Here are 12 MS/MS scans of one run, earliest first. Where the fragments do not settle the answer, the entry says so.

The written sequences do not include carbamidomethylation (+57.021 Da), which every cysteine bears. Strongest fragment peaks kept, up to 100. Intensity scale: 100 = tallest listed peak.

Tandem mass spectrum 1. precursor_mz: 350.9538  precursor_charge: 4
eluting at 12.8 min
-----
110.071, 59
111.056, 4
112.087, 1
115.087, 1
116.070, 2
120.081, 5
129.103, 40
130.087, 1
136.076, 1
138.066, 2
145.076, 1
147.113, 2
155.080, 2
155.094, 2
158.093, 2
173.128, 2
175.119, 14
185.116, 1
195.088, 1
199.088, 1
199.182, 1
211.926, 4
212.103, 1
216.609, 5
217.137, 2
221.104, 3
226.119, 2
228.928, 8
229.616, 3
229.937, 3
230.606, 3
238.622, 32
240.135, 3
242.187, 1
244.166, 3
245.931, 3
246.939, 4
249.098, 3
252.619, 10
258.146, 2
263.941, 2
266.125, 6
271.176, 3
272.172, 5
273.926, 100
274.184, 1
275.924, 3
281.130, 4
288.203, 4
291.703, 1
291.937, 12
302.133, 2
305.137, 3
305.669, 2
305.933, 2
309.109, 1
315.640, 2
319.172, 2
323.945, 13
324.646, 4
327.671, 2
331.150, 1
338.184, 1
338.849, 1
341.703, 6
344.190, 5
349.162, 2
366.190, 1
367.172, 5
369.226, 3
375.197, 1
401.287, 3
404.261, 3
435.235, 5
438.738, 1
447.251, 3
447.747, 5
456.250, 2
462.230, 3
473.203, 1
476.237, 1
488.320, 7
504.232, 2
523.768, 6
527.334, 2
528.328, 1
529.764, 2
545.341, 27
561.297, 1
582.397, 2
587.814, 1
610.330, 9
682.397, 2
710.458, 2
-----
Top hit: PVRHQTHGSLLR - confident
Bond coverage: 7 of 11
Taxon: Homo sapiens
Cleavage: one end was not made by the enzyme
Interpreted peaks:
110.07 → imm. H
112.09 → imm. R-NH3
158.09 → y1-NH3
175.12 → y1
240.14 → internal-GSL-H2O
258.15 → internal-GSL
271.18 → y2-NH3
288.20 → y2
341.70 → y6++
349.16 → internal-HQT-H2O
367.17 → internal-HQT
401.29 → y3
447.25 → y8-H2O++
447.75 → y8-NH3++
456.25 → y8++
488.32 → y4
504.23 → internal-HQTH
527.33 → y5-H2O
545.34 → y5
682.40 → y6

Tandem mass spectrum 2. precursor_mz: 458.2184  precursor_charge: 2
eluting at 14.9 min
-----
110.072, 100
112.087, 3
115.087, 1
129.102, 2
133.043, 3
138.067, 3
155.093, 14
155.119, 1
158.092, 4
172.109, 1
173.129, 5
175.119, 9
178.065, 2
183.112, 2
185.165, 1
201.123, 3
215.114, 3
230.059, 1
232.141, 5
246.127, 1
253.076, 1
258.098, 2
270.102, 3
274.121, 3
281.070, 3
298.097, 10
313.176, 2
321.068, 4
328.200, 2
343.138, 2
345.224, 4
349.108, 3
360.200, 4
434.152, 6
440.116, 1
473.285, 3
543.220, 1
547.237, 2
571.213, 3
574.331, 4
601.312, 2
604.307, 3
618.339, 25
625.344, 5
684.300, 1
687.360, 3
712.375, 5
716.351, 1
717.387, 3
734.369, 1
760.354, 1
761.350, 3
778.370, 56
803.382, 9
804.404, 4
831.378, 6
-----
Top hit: HCCLLGR - confident
Bond coverage: 5 of 6
Taxon: Homo sapiens
Cleavage: one end was not made by the enzyme
Interpreted peaks:
110.07 → imm. H
112.09 → imm. R-NH3
133.04 → imm. C(cam)
158.09 → y1-NH3
175.12 → y1
215.11 → y2-NH3
232.14 → y2
246.13 → internal-CL-CO
270.10 → a2
274.12 → internal-CL
298.10 → b2
321.07 → internal-CC
328.20 → y3-NH3
345.22 → y3
434.15 → internal-CCL
440.12 → b3-H2O
543.22 → a4
547.24 → internal-CCLL
571.21 → b4
601.31 → y5-NH3
618.34 → y5
684.30 → b5
761.35 → y6-NH3
778.37 → y6

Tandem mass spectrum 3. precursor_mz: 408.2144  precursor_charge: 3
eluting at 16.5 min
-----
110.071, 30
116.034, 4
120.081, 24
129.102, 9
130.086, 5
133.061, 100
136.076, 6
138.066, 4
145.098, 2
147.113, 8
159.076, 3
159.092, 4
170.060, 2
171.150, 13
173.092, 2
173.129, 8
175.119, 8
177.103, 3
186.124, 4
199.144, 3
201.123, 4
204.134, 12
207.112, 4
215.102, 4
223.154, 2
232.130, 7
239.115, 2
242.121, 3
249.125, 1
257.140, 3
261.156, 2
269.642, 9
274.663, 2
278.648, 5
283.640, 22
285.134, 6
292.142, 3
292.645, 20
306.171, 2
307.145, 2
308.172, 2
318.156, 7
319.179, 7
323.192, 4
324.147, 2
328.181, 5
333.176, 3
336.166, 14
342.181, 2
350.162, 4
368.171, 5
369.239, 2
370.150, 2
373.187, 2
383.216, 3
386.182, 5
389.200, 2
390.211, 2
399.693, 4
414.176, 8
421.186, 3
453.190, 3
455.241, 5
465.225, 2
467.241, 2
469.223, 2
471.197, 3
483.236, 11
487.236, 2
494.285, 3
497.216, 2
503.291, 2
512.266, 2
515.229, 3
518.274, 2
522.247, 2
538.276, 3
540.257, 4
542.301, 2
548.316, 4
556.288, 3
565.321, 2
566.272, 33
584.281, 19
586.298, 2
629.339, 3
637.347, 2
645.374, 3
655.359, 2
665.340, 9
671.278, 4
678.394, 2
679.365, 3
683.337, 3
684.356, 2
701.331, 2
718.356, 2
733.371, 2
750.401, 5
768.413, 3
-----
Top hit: none found

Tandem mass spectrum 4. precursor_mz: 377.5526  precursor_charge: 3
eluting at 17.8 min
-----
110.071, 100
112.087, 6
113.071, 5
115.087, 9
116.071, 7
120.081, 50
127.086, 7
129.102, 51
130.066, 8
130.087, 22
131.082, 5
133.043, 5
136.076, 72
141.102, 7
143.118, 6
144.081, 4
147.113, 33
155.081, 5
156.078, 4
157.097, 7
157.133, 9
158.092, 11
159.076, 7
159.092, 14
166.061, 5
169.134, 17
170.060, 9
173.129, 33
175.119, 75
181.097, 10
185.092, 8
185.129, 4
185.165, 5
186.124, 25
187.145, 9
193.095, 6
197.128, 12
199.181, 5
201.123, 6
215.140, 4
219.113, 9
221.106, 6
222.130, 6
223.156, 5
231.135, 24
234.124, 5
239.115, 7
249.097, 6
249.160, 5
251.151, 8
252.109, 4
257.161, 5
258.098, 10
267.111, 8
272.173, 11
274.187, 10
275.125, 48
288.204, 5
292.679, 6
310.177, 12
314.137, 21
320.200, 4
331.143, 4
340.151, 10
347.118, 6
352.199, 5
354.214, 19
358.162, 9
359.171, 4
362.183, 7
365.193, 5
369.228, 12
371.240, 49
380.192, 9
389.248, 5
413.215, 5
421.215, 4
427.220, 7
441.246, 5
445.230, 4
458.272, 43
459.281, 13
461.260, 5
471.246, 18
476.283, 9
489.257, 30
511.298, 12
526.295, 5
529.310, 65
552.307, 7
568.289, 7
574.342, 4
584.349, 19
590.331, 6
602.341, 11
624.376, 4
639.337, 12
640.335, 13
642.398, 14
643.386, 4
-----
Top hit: HHTLLASPVR - confident
Bond coverage: 7 of 9
Taxon: Bos taurus
Cleavage: one end was not made by the enzyme
Interpreted peaks:
110.07 → imm. H
112.09 → imm. R-NH3
158.09 → y1-NH3
175.12 → y1
186.12 → y3++
257.16 → y2-NH3
274.19 → y2
275.13 → b2
352.20 → internal-HTL
354.21 → y3-NH3
358.16 → b3-H2O
371.24 → y3
441.25 → y4-NH3
458.27 → y4
461.26 → a4
471.25 → b4-H2O
489.26 → b4
511.30 → y5-H2O
529.31 → y5
602.34 → b5
642.40 → y6

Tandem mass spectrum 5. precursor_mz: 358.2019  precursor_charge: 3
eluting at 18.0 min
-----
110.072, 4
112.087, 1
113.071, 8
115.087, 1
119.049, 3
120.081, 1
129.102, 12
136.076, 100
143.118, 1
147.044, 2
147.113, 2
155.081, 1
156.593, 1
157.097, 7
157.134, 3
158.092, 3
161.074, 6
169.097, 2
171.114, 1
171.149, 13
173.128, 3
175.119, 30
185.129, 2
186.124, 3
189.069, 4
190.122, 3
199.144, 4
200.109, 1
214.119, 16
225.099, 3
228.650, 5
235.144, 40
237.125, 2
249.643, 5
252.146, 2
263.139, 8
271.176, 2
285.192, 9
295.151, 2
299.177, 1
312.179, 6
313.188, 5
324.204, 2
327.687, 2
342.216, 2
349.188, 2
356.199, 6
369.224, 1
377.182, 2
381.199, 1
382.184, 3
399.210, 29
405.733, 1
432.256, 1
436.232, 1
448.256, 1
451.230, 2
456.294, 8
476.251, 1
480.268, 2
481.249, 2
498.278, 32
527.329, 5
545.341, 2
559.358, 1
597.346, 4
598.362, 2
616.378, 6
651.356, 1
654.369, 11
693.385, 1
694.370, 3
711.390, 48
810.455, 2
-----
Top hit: YVVGGVVSHR - confident
Bond coverage: 8 of 9
Taxon: Homo sapiens
Cleavage: one end was not made by the enzyme
Interpreted peaks:
110.07 → imm. H
112.09 → imm. R-NH3
129.10 → internal-VG-CO
136.08 → imm. Y
156.59 → y2++
157.10 → internal-VG
158.09 → y1-NH3
171.15 → internal-VV-CO
175.12 → y1
199.14 → internal-VV
200.11 → y3++
214.12 → internal-VGG
225.10 → internal-SH
235.14 → a2
249.64 → y4++
263.14 → b2
295.15 → y2-NH3
299.18 → y5++
312.18 → y2
313.19 → internal-VVGG
327.69 → y6++
356.20 → y7++
381.20 → y3-H2O
382.18 → y3-NH3
399.21 → y3
405.73 → y8++
448.26 → a5
476.25 → b5
480.27 → y4-H2O
481.25 → y4-NH3
498.28 → y4
597.35 → y5
654.37 → y6
693.39 → y7-H2O
711.39 → y7
810.46 → y8

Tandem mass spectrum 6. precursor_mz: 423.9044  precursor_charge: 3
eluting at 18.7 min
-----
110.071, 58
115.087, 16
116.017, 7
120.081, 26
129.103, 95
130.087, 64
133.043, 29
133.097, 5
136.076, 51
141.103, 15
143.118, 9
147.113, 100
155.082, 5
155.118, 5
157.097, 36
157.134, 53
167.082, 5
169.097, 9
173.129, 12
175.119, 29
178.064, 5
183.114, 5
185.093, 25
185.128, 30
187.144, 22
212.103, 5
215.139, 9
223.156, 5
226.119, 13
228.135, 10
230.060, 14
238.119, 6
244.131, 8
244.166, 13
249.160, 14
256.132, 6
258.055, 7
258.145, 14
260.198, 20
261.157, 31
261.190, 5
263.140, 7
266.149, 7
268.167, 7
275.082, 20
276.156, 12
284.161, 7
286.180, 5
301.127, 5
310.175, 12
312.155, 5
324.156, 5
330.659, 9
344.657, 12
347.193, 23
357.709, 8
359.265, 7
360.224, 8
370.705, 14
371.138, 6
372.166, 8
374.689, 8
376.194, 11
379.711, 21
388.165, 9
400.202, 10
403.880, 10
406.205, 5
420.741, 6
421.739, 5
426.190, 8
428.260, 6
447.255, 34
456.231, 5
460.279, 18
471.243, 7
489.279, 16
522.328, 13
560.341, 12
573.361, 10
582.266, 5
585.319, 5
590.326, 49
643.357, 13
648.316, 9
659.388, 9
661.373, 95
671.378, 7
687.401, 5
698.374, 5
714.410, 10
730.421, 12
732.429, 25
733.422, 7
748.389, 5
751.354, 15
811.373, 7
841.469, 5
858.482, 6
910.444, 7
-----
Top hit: T[-18.0106]QTVQAHYVLK - leaning; or TQT[-18.0106]VQAHYVLK - doubtful
The doubt is over which residue is modified.
Taxon: Bos taurus
Interpreted peaks, taking the likeliest candidate:
110.07 → imm. H
129.10 → y1-H2O
130.09 → y1-NH3
136.08 → imm. Y
147.11 → y1
212.10 → b2
260.20 → y2
359.27 → y3
372.17 → internal-AHY
374.69 → b7++
522.33 → y4
585.32 → y10-NH3++
659.39 → y5
730.42 → y6
858.48 → y7

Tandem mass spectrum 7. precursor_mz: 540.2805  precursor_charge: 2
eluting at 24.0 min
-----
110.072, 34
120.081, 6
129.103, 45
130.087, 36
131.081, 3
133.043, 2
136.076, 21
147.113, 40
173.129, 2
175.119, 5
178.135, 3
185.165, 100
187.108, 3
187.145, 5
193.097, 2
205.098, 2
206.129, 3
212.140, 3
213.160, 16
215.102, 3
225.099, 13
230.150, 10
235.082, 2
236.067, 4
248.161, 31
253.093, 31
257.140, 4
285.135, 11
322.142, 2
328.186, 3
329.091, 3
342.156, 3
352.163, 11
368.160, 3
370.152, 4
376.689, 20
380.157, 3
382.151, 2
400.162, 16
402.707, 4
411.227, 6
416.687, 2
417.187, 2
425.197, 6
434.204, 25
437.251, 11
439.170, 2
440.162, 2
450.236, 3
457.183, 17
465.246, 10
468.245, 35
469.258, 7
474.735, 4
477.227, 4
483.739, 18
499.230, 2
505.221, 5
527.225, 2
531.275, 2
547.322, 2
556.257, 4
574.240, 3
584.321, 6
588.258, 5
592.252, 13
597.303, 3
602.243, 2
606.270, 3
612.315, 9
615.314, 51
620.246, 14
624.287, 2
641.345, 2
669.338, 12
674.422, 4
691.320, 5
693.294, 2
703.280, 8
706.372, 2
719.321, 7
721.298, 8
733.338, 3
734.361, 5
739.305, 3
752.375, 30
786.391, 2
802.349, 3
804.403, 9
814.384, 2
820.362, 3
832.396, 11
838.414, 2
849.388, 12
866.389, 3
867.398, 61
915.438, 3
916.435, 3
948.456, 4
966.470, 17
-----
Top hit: LVDHFGYTK - confident
Bond coverage: 8 of 8
Taxon: Homo sapiens
Cleavage: one end was not made by the enzyme
Interpreted peaks:
110.07 → imm. H
120.08 → imm. F
129.10 → y1-H2O
130.09 → y1-NH3
136.08 → imm. Y
147.11 → y1
185.17 → a2
187.11 → internal-VD-CO
205.10 → internal-FG
213.16 → b2
215.10 → internal-VD
225.10 → internal-DH-CO
230.15 → y2-H2O
248.16 → y2
253.09 → internal-DH
257.14 → internal-HF-CO
285.14 → internal-HF
322.14 → internal-GYT
328.19 → b3
342.16 → internal-HFG
352.16 → internal-VDH
368.16 → internal-FGY
376.69 → y6++
400.16 → internal-DHF
411.23 → y3
425.20 → y7-H2O++
434.20 → y7++
437.25 → a4
450.24 → y4-H2O
457.18 → internal-DHFG
465.25 → b4
468.25 → y4
474.74 → y8-H2O++
483.74 → y8++
499.23 → internal-VDHF
505.22 → internal-HFGY
531.28 → parent-H2O++
584.32 → a5
597.30 → y5-H2O
612.32 → b5
615.31 → y5
641.35 → a6
669.34 → b6
734.36 → y6-H2O
752.38 → y6
804.40 → a7
814.38 → b7-H2O
832.40 → b7
849.39 → y7-H2O
867.40 → y7
915.44 → b8-H2O
916.44 → b8-H2O M+1
948.46 → y8-H2O
966.47 → y8

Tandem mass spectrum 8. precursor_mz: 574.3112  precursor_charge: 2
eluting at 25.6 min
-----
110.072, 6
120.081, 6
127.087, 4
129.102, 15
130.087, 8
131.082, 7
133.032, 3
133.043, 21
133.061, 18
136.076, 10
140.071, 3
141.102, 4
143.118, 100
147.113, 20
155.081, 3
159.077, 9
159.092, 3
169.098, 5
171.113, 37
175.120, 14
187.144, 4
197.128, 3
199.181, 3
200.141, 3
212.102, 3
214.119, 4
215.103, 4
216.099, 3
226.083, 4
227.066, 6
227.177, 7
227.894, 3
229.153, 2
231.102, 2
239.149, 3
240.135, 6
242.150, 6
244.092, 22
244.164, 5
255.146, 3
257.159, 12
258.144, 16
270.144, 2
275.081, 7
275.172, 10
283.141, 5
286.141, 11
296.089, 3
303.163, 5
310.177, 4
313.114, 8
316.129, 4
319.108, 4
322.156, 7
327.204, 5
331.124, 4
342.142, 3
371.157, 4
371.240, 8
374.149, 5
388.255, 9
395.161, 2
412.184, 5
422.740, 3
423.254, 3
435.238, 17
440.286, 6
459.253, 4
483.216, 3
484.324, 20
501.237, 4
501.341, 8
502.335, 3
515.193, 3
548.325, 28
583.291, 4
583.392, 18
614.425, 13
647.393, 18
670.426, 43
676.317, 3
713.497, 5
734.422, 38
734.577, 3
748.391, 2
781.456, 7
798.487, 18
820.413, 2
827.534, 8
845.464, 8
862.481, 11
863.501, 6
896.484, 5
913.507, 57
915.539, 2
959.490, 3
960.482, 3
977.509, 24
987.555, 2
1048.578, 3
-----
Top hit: AVDQSVLLM[+15.9949]R - confident
Bond coverage: 8 of 9
Taxon: Bos taurus
Interpreted peaks:
143.12 → a2
171.11 → b2
175.12 → y1
258.14 → a3
286.14 → b3
313.11 → internal-DQS-H2O
322.16 → y2
331.12 → internal-DQS
371.24 → y3-CH4SO
422.74 → y7-H2O++
435.24 → y3
483.22 → b5-H2O
484.32 → y4-CH4SO
501.24 → b5
548.33 → y4
583.39 → y5-CH4SO
647.39 → y5
670.43 → y6-CH4SO
734.42 → y6
798.49 → y7-CH4SO
845.46 → y7-NH3
862.48 → y7
913.51 → y8-CH4SO
959.49 → y8-H2O
960.48 → y8-NH3
977.51 → y8

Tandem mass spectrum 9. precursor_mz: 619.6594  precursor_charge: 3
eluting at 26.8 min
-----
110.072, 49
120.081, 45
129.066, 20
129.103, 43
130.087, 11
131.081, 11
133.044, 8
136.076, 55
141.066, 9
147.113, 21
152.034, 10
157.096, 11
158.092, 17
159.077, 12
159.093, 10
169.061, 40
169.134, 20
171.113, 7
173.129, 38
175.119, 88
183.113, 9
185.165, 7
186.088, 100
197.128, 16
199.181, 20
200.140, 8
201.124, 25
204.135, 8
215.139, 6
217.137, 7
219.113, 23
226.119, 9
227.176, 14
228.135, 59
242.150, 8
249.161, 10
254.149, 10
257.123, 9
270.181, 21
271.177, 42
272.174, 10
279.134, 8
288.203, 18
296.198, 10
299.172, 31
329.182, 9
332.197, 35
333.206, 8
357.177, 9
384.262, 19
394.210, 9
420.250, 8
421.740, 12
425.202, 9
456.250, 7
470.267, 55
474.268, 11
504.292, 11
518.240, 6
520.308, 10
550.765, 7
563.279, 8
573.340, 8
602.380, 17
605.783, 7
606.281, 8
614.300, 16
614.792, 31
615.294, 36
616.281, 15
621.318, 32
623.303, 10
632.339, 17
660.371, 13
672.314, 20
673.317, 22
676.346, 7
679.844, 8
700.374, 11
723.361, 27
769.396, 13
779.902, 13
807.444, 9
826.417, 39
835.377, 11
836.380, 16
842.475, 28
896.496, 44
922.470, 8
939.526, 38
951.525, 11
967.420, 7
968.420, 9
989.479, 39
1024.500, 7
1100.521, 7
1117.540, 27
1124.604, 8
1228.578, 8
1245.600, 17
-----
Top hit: GQLISIQQYGHQEVTR - confident
Bond coverage: 11 of 15
Taxon: Homo sapiens
Cleavage: one end was not made by the enzyme
Interpreted peaks:
110.07 → imm. H
136.08 → imm. Y
158.09 → a2
169.06 → b2-NH3
175.12 → y1
186.09 → b2
271.18 → a3
299.17 → b3
329.18 → internal-SIQ
357.18 → internal-QEV
550.77 → y9-NH3++
614.30 → y10-H2O++
614.79 → y10-NH3++
615.29 → y10-NH3++ M+1
623.30 → y10++
632.34 → y5
679.84 → y11++
723.36 → y12++
769.40 → y6
779.90 → y13++
826.42 → y7
989.48 → y8
1100.52 → y9-NH3
1117.54 → y9
1228.58 → y10-NH3
1245.60 → y10

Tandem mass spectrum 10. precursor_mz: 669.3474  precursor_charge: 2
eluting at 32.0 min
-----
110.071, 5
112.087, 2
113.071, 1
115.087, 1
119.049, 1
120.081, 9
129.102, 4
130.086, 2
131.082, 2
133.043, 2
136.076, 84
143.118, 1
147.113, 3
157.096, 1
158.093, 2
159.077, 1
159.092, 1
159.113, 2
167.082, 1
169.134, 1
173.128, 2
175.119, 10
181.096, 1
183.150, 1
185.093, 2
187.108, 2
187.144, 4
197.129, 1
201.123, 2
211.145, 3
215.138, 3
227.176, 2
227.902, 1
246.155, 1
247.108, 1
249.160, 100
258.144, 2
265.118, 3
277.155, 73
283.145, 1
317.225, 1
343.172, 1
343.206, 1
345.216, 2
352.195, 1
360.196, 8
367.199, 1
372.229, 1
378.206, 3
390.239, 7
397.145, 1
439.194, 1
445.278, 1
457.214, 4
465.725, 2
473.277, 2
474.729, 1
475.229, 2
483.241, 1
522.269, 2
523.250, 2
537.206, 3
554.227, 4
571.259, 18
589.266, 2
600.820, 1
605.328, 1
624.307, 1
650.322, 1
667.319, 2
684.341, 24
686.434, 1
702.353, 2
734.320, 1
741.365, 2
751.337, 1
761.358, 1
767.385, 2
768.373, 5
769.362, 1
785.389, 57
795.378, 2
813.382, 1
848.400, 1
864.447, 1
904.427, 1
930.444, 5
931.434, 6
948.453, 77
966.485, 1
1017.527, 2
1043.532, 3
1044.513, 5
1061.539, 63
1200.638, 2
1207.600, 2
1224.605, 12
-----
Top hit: not identified

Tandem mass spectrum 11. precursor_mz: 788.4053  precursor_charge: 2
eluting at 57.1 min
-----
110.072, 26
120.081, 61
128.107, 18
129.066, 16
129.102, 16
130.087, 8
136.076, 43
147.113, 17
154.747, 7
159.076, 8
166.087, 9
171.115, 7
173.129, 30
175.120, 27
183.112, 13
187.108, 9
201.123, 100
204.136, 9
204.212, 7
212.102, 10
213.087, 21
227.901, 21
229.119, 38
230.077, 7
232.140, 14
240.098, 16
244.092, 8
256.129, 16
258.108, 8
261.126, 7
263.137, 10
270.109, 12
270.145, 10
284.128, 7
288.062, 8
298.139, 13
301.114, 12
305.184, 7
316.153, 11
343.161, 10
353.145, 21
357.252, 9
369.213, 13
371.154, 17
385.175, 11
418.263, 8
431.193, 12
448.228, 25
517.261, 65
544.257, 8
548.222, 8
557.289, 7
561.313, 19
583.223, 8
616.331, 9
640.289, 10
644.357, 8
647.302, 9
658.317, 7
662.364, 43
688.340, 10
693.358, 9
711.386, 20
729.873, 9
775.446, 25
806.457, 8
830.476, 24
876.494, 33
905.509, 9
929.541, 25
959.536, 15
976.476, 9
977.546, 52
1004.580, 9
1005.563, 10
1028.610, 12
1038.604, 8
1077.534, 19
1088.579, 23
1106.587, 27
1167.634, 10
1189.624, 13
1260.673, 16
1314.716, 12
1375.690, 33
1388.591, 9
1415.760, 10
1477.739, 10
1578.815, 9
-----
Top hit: VTDAT[-18.0106]ETTITISWR - fairly confident; or VTDATE[-18.0106]TTITISWR - doubtful
The doubt is over which residue is modified.
Bond coverage: 11 of 13
Taxon: Homo sapiens
Interpreted peaks, taking the likeliest candidate:
173.13 → a2
175.12 → y1
183.11 → b2-H2O
201.12 → b2
270.11 → internal-DAT[-18.0106]
298.14 → b3-H2O
316.15 → b3
371.15 → internal-TDAT[-18.0106]
385.18 → internal-AT[-18.0106]ET
448.23 → y3
561.31 → y4
644.36 → y5-H2O
662.36 → y5
688.34 → y12++
729.87 → y13-H2O++
775.45 → y6
876.49 → y7
959.54 → y8-H2O
977.55 → y8
1088.58 → y9-H2O
1106.59 → y9
1189.62 → y10
1260.67 → y11
1375.69 → y12

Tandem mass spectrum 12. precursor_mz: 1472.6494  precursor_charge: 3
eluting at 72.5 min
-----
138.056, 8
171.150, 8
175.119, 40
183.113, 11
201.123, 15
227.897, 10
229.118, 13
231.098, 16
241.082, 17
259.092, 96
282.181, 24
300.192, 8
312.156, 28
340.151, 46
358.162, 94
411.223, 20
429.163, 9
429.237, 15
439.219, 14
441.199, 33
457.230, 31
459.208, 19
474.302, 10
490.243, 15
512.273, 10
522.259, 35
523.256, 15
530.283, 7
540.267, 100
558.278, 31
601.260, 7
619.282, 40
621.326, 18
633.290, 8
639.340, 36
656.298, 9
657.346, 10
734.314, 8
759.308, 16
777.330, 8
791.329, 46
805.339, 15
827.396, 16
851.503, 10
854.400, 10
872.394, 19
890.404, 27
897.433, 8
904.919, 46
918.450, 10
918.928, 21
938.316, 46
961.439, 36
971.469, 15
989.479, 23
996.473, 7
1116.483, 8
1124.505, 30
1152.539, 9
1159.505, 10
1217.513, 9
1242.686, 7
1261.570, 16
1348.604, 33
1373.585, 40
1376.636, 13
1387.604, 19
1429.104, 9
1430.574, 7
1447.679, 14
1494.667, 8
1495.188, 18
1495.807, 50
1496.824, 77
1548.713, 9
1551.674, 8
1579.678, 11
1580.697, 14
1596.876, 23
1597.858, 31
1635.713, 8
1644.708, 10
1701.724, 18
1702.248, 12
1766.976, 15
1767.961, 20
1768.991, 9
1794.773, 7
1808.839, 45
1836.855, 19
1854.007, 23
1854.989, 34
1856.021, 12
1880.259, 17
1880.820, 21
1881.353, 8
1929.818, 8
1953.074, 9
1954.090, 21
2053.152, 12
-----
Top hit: EEVVTVGNSVN[+0.9840]EGLNQPTDDSCFDPYTVSHYAVGDEWER - tentative; or EEVVTVGNSVNEGLN[+0.9840]QPTDDSCFDPYTVSHYAVGDEWER - tentative
The doubt is over which residue is modified.
Taxon: Homo sapiens
Interpreted peaks, taking the likeliest candidate:
175.12 → y1
183.11 → internal-VT-H2O
201.12 → internal-VT
229.12 → internal-EV
231.10 → a2
241.08 → b2-H2O
259.09 → b2
282.18 → internal-VVT-H2O
300.19 → internal-VVT
340.15 → b3-H2O
358.16 → b3
429.16 → internal-PTDD
429.24 → a4
439.22 → b4-H2O
457.23 → b4
490.24 → y3
530.28 → a5
540.27 → b5-H2O
558.28 → b5
619.28 → y4
639.34 → b6-H2O
657.35 → b6
734.31 → y5
791.33 → y6
872.39 → y7-H2O
890.40 → y7
897.43 → b9-H2O
904.92 → y15++
961.44 → y8
1124.51 → y9
1159.51 → y19++
1261.57 → y10
1348.60 → y11
1373.59 → y23++
1429.10 → y24-NH3++
1447.68 → y12
1548.71 → y13
1579.68 → y27++
1635.71 → y28-NH3++
1701.72 → y29++
1794.77 → y31++
1808.84 → y15
1929.82 → y34++

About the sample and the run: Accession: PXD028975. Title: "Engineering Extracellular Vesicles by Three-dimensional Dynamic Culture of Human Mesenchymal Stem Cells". The origin of the sample is Homo sapiens. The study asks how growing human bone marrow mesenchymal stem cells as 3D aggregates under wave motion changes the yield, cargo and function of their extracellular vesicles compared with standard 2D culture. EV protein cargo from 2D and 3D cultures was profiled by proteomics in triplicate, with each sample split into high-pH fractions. Conditions of this sample: strain: primary bone marrow mesenchymal stem cells; material: extracellular vesicles from conditioned medium; treatment: 3D dynamic aggregate culture; medium: alpha-MEM with 10% EV-depleted fetal bovine serum; extract: PEG precipitation, S-trap digest, high pH reversed-phase fractionation. Peptides were generated by digestion with trypsin. Analysis was carried out on Q Exactive HF.